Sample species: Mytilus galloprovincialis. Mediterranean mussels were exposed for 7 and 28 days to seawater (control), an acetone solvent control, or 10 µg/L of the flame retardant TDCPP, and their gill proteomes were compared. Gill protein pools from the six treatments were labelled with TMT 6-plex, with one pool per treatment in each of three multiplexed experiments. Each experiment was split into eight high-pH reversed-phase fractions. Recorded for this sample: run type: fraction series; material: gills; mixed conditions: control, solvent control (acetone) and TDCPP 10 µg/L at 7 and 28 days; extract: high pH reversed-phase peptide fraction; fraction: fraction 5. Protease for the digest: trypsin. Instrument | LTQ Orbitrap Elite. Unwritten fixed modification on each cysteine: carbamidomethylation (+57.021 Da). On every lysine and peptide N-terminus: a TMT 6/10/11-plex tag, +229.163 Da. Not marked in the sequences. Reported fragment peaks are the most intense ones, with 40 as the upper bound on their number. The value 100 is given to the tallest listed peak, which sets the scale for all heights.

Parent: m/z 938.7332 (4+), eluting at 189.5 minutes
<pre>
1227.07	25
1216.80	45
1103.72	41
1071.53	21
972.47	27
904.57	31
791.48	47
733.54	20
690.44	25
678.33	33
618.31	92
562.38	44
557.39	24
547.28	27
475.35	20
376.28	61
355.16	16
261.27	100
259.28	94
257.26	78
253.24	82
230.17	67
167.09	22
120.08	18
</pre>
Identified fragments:
376.28 y1
475.35 y2
562.38 y3
690.44 y4
791.48 y5
904.57 y6
678.33 b4
120.08 F immonium
230.17 intact tag
Best candidate: SEMTPEELSQREQEEFNTGPLSVLTQSVK, probable, 90%
PTMs: only the fixed ones
Molecular formula: C155[13C]8H265N39[15N]2O57S
Monoisotopic mass: 3750.9028 Da
Error: +0.2 ppm
From protein: Small nuclear ribonucleoprotein Sm D2 (MGAL_10B054381, A0A8B6F648)
Location: 10-38
Taxon: Mytilus galloprovincialis
Precursor neutral mass: 3750.904 Da
Looks chimeric with: GEMAPQEVTAELLIEQIKK (3+, m/z 938.88): b3 547.28, b4 618.31, y2 733.54, b7 972.47, b8 1071.53, y5 1103.72, y6 1216.80